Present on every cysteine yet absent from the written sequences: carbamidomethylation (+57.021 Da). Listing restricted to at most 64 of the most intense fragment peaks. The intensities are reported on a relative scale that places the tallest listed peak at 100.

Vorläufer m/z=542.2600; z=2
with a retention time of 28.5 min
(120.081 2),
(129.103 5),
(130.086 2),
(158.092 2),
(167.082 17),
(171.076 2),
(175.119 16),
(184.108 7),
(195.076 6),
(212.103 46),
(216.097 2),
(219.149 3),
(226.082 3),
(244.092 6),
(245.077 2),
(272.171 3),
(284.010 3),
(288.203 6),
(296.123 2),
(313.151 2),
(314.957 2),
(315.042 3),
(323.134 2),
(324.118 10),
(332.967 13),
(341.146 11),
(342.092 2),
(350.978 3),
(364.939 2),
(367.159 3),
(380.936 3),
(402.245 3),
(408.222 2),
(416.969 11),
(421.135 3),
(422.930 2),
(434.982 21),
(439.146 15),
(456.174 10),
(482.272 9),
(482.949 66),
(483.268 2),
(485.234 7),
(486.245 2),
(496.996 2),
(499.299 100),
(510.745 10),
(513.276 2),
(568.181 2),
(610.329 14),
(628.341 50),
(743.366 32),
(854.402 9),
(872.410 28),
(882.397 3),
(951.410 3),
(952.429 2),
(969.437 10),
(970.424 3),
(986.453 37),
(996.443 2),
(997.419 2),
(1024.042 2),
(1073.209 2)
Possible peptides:
1. PNEDEPNIR	very high, 99%
Chemical formula: C44H70N14O18
Monoisotopic mass: 1082.4993 Da
Bonds covered: 8 of 8
Protein: Differentially expressed in FDCP 8 homolog (DEF8, Q6ZN54)
Protein's organism: Homo sapiens
Matched peaks: y1-NH3 = 158.09 | y1 = 175.12 | a2 = 184.11 | b2-NH3 = 195.08 | b2 = 212.10 | int NE-CO = 216.10 | int NE-H2O = 226.08 | int NE = 244.09 | int ED = 245.08 | y2 = 288.20 | a3 = 313.15 | b3-H2O = 323.13 | b3-NH3 = 324.12 | b3 = 341.15 | y3 = 402.25 | b4-NH3 = 439.15 | b4 = 456.17 | y4-NH3 = 482.27 | y4 = 499.30 | y5-H2O = 610.33 | y5 = 628.34 | y6 = 743.37 | y7-H2O = 854.40 | y7 = 872.41 | y8 = 986.45

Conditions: This sample is of Homo sapiens origin. Fragmentation was done with HCD.